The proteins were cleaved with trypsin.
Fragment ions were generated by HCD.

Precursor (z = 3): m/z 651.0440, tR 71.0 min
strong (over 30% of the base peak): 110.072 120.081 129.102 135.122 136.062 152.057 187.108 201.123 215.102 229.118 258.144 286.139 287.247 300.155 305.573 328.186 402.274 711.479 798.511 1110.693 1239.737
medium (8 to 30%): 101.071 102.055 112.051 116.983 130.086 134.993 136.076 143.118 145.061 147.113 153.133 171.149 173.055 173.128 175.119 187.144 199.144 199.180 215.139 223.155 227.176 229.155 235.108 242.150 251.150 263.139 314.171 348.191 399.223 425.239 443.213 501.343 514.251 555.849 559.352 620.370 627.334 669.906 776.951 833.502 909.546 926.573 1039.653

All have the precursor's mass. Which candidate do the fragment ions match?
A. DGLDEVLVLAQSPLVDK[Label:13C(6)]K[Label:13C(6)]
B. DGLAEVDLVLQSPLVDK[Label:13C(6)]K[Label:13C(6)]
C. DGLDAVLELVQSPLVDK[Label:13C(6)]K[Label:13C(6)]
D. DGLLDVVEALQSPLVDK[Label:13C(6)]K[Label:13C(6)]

Which one? D, DGLLDVVEALQSPLVDK[Label:13C(6)]K[Label:13C(6)].

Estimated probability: 0.99
Fragment assignments: 286.14 (b3+), 798.51 (y7+), 711.48 (y6+), 328.19 (internal-LDV), 287.25 (y2+), 1110.69 (y10+), 1239.74 (y11+), 258.14 (a3+), 402.27 (y3+), 135.12 (y1-H2O+), 300.16 (internal-VEA), 1039.65 (y9+), 173.06 (b2+), 314.17 (internal-DVV), 926.57 (y8+), 909.55 (y8-NH3+), 514.25 (b5+), 776.95 (y14++), 102.06 (immonium E), 153.13 (y1+), 669.91 (y12++), 833.50 (y15++), 399.22 (b4+), 443.21 (internal-DVVE), 555.85 (y10++), 425.24 (internal-PLVD), 559.35 (internal-PLVDK[Label:13C(6)]), 620.37 (y11++), 501.34 (y4+), 101.07 (immonium Q), 145.06 (a2+)